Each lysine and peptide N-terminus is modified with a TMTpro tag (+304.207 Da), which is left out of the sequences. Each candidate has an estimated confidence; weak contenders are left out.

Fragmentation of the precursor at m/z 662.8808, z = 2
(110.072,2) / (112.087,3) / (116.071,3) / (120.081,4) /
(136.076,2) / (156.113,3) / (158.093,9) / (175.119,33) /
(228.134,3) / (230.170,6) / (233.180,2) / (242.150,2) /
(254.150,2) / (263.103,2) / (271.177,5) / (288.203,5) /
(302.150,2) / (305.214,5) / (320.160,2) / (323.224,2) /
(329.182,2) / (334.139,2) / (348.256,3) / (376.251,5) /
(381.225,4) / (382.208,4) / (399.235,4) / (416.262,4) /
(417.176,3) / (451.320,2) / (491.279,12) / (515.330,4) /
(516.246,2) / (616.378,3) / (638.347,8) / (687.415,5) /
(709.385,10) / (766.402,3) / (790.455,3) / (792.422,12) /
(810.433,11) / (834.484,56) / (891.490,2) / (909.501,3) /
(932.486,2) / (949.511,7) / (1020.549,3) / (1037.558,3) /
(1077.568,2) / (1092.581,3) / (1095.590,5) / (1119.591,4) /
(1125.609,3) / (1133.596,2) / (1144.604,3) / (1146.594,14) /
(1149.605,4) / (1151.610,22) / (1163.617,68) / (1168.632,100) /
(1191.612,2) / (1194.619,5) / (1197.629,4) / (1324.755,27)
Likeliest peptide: ADFATVQLR
Estimated confidence: 0.99
Modifications: only the fixed ones; Molecular formula: C53[13C]7H98N14[15N]2O17; Explained intensity: 46%; Bonds covered: 8 of 8; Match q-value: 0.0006; Residues the ladder does not order: none
Ions assigned: y1 (175.119), y2 (288.203), y3 (416.262), y4 (515.330), y5 (616.378), y6 (687.415), y7 (834.484), y8 (949.511), b1 (376.251), b2 (491.279), b3 (638.347), b4 (709.385), b5 (810.433), b6 (909.501), b7 (1037.558), y1-NH3 (158.093), y2-NH3 (271.177), y3-NH3 (399.235), y8-NH3 (932.486), b5-H2O (792.422), b6-H2O (891.490), a1 (348.256), precursor (1324.755), internal-FAT-H2O (302.150), internal-FAT (320.160), internal-TVQ (329.182), internal-DFA (334.139), immonium R-NH3 (112.087), immonium F (120.081), intact tag (305.214)

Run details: In terms of species, the sample is from Homo sapiens. Digestion of the proteins employed trypsin. Acquisition instrument: Q Exactive HF-X. Note that fragments of known charge are reported as if singly charged.